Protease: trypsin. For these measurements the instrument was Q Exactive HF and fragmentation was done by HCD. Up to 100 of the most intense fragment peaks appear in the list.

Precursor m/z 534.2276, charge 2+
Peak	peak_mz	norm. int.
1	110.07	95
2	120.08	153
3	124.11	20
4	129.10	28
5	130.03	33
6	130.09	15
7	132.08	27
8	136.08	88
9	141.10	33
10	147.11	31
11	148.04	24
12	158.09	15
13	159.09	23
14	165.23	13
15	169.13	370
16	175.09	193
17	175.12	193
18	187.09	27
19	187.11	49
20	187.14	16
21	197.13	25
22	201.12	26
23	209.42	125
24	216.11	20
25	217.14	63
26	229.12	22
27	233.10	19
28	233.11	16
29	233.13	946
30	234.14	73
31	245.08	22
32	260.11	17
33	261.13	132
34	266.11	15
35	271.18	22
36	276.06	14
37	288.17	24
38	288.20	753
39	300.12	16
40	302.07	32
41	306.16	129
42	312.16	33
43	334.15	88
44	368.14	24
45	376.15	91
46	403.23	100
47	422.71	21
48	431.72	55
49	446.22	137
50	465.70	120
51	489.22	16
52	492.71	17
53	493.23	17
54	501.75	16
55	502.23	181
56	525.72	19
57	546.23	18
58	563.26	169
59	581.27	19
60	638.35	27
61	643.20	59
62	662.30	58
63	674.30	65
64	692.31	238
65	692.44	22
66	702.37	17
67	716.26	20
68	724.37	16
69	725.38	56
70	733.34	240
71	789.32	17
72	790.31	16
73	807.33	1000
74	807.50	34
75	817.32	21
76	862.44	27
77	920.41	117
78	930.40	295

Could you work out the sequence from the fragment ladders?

Precursor at m/z 534.2276 and 2+, hence neutral mass 1066.441 Da.

y ions, from the C-terminus, starting at water plus a proton (19.018):
y1 175.12: +156.10 = R
y2 288.20: +113.08 = L/I
y3 403.23: +115.03 = D
y4 563.26: +160.03 = C(+57.02)
y5 692.31: +129.05 = E
y6 807.33: +115.02 = D
y7 920.41: +113.08 = L/I
Remaining mass between the last y ion and MH+: 147.04 = M(+15.99)

We read the b series from the N-terminus, starting from a proton (1.007):
b2 261.13: +260.12 = a gap (could be L/I + M(+15.99), or P + Y, in either order)
b3 376.15: +115.02 = D

The assignment is M[+15.9949]IDEC[+57.0215]DLR, and calculation gives its mass as 1066.442 Da. Caveat: nothing in these steps tells L from I.

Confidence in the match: 0.99
Peak identities:
mz,ion
175.12,y_1
288.20,y_2
403.23,y_3
563.26,y_4
692.31,y_5
807.33,y_6
920.41,y_7
261.13,b_2
376.15,b_3
158.09,y_1-NH3
271.18,y_2-NH3
546.23,y_4-NH3
674.30,y_5-H2O
789.32,y_6-H2O
790.31,y_6-NH3
197.13,b_2-CH4SO
312.16,b_3-CH4SO
716.26,b_6-CH4SO
233.13,a_2
502.23,p-CH4SO²⁺
525.72,p-NH3²⁺
201.12,int. ID-CO
229.12,int. ID
245.08,int. DE
276.06,int. C[+57.0215]D